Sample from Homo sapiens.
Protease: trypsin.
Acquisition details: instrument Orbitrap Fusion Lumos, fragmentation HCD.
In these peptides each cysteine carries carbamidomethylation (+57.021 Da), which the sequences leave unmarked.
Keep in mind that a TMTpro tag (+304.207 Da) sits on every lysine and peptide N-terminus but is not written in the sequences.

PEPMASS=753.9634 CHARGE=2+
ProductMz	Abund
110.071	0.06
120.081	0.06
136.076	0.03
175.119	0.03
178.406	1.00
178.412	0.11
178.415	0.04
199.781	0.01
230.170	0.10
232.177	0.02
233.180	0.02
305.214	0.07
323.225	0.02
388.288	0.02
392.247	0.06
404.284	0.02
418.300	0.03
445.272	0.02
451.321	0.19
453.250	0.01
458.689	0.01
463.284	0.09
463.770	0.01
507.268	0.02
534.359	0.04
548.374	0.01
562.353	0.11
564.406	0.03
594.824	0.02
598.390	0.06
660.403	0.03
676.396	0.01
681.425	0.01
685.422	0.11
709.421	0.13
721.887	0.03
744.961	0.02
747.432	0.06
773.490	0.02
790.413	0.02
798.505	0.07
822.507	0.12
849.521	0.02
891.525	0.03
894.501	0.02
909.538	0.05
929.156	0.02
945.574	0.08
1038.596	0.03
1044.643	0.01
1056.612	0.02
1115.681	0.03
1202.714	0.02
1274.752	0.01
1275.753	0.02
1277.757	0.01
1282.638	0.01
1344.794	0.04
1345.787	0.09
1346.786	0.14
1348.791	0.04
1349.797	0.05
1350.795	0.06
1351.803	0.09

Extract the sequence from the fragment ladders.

The neutral mass is 1505.912 Da for the 2+ precursor at m/z 753.9634.

Reading from the C-terminal end, the y series starts at water plus a proton (19.018):
y1 451.321: +432.303 = K(+304.21)
y2 598.390: +147.069 = F
y3 685.422: +87.032 = S
y4 798.505: +113.083 = L/I
y5 945.574: +147.069 = F
y6 1044.643: +99.069 = V
y7 1115.681: +71.038 = A
Final y -> MH+: 391.24 = S with the terminal +304.21

b ladder as read from the N-terminus, with a proton (1.007) as the base:
b1 392.247: +391.240 = S with the terminal +304.21
b2 463.284: +71.037 = A
b3 562.353: +99.069 = V
b4 709.421: +147.068 = F
b5 822.507: +113.086 = L/I
b6 909.538: +87.031 = S
b7 1056.612: +147.074 = F
MH+ - H2O - last b ion: 432.30 = K(+304.21)

Sequence matched: SAVFLSFK (theoretical mass 1505.910 Da). Caveat: nothing in these steps tells L from I.

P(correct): 99%
Interpreted peaks: 451.321: y1+, 598.390: y2+, 685.422: y3+, 798.505: y4+, 945.574: y5+, 1044.643: y6+, 1115.681: y7+, 392.247: b1+, 463.284: b2+, 562.353: b3+, 709.421: b4+, 822.507: b5+, 909.538: b6+, 1056.612: b7+, 445.272: b2-H2O+, 891.525: b6-H2O+, 1038.596: b7-H2O+, 534.359: a3+, 681.425: a4+, 744.961: parent-H2O++, 120.081: imm(F), 305.214: cleaved tag